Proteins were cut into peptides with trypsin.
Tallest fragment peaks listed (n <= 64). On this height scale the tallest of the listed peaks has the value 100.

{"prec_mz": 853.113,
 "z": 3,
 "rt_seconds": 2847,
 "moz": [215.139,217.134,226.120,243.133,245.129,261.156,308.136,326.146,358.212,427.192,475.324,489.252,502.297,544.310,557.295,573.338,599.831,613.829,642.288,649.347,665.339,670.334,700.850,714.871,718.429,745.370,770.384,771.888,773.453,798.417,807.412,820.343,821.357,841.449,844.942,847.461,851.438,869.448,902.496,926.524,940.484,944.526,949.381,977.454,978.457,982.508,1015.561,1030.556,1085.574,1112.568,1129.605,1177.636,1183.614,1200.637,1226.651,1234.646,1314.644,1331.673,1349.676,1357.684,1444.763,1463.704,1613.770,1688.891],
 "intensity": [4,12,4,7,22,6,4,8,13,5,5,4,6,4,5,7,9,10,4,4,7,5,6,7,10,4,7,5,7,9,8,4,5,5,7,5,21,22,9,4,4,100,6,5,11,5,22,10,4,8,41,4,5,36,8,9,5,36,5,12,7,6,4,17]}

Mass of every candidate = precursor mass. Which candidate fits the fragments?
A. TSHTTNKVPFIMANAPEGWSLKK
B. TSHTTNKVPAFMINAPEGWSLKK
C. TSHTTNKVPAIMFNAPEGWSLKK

A
The number of matched b and y ions is 23 for A, 16 for B and 16 for C.

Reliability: 99%
Ion assignments: 475.324: y4, 718.429: y6, 847.461: y7, 944.526: y8, 1015.561: y9, 1129.605: y10, 1200.637: y11, 1331.673: y12, 1444.763: y13, 1688.891: y15, 844.942: y15++, 326.146: b3, 427.192: b4, 642.288: b6, 770.384: b7, 869.448: b8, 557.295: b10++, 1226.651: b11, 613.829: b11++, 1357.684: b12, 714.871: b13++, 771.888: b14++, 807.412: b15++, 926.524: y8-H2O, 1112.568: y10-NH3, 1183.614: y11-NH3, 1314.644: y12-NH3, 308.136: b3-H2O, 851.438: b8-H2O, 670.334: b12-H2O++, 798.417: b15-H2O++, 841.449: a8, 217.134: int. PF-CO, 245.129: int. PF, 358.212: int. PFI, 489.252: int. PFIM